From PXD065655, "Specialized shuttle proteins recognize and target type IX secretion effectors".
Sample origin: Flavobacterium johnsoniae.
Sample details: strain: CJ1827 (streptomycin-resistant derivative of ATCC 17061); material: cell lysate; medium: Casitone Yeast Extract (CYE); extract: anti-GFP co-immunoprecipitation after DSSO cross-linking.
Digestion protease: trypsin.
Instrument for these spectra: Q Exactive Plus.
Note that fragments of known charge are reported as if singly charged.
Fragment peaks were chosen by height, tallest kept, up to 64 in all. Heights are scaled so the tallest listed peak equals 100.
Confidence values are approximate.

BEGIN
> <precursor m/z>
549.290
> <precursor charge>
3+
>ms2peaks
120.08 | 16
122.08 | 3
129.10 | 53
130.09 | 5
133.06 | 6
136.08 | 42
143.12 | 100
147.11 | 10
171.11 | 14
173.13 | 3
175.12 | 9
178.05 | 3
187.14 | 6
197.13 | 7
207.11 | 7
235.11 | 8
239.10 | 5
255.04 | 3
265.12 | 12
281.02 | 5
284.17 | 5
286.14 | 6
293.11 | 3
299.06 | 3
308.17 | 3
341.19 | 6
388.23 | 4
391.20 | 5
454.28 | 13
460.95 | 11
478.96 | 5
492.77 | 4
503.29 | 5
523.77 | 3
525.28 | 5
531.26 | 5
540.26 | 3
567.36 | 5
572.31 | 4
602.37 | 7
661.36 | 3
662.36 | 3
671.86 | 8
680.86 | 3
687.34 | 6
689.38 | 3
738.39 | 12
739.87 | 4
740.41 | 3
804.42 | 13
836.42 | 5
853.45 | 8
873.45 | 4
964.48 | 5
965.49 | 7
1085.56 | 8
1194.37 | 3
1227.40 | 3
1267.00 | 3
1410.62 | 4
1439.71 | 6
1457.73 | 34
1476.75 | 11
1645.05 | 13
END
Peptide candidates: {"GLGITVSSEVVTGSPDK": 0.35}
Peak labels:
mz,ion
147.11,y1 +K
738.39,y15²⁺
171.11,b2 +GL
129.10,y1-H2O
130.09,y1-NH3
1457.73,y15-H2O
143.12,a2